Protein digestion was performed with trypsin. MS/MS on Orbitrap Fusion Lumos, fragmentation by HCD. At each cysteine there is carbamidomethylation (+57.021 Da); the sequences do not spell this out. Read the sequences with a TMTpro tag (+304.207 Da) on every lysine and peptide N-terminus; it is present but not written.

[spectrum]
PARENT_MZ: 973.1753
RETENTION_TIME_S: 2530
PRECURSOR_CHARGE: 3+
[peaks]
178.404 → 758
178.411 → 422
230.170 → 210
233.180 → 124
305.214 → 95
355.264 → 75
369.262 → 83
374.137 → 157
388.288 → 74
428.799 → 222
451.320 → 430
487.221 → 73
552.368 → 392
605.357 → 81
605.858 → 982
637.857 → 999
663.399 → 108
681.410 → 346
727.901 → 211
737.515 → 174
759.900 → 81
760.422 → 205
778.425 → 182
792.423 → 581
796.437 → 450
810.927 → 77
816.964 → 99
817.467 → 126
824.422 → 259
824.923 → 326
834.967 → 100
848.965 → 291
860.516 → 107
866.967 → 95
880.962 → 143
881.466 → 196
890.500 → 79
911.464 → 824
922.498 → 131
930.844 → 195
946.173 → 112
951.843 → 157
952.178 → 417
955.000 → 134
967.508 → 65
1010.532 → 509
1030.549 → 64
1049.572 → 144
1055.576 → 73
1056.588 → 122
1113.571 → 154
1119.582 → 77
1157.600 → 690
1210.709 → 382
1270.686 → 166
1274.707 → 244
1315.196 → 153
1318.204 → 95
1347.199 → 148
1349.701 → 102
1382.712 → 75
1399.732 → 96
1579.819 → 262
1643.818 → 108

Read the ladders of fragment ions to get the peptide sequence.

At charge 3+, a precursor m/z of 973.1753 gives a neutral mass of 2916.504 Da.

In the y series, reading runs from the C-terminus and begins at water plus a proton (19.018):
y1 451.320: +432.302 = K(+304.21)
y2 552.368: +101.048 = T
y3 681.410: +129.042 = E
y4 796.437: +115.027 = D
y5 911.464: +115.027 = D
y6 1010.532: +99.068 = V
y7 1157.600: +147.068 = F
y8 1270.686: +113.086 = L/I
y9 1399.732: +129.046 = E
y11 1643.818: +244.086 = tentatively D + E, or M(+15.99) + P, order unknown
Whole peptide (MH+) minus the last y ion: 1273.69 = a gap that this step does not resolve

b series, read from the N-terminus, starting from a proton (1.007):
b1 737.515: +736.508 = K(+304.21) with the terminal +304.21
b(n) 1274.707: +537.192 = a gap that this step does not resolve

Combined: K[537.192 Da][244.086 Da]ELFVDDETK. These steps give only the mass of each gap. L stands for leucine or isoleucine, which have the same mass.

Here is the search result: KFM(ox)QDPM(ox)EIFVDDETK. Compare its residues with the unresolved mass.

The gap of 537.192 is FM(ox)QD, calculated 537.189.
The gap of 244.086 is PM(ox), calculated 244.088.
Whole peptide: calculated 2916.507 Da, measured 2916.504.

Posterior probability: 99%
Explained peaks: tag ion at 305.21, b1++ at 369.26, int(PM(ox)E) at 374.14, y1 at 451.32, int(PM(ox)EI) at 487.22, y2 at 552.37, b5++ at 637.86, y3-H2O at 663.40, y3 at 681.41, b1 at 737.52, b7++ at 759.90, y4-H2O at 778.43, y4 at 796.44, b8++ at 824.42, b8++ isotope at 824.92, b9++ at 880.96, b9++ isotope at 881.47, y5 at 911.46, prec-CH4SO+++ at 951.84, prec-CH4SO+++ isotope at 952.18, prec-NH3+++ at 967.51, y6 at 1010.53, y7 at 1157.60, b5-CH4SO at 1210.71, y8 at 1270.69, b5 at 1274.71, y9-NH3 at 1382.71, y9 at 1399.73, y11-CH4SO at 1579.82, y11 at 1643.82